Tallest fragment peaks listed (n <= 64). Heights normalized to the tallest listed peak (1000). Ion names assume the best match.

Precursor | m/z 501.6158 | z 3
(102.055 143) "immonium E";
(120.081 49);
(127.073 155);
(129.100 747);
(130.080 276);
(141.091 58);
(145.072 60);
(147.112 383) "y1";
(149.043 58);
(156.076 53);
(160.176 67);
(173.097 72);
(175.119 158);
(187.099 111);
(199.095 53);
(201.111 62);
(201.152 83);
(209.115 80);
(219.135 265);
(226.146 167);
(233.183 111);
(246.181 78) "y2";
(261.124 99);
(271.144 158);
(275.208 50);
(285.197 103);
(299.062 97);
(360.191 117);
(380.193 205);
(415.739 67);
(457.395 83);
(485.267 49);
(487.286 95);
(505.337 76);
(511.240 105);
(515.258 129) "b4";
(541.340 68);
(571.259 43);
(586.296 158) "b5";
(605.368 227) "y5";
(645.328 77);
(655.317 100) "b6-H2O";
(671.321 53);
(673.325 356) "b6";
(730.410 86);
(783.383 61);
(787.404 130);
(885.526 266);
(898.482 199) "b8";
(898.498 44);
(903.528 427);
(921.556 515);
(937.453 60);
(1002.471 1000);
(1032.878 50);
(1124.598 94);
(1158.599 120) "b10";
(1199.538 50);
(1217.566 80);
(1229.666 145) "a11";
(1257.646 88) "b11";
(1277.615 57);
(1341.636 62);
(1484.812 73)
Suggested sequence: TRQEASPKPYVVK
Reliability: firm, 99%
Modified residues: none; Monoisotopic mass: 1501.8253 Da; Intensity explained: 23%; Cleavages seen: 7 of 12; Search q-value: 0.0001

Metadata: Proteins were digested with trypsin.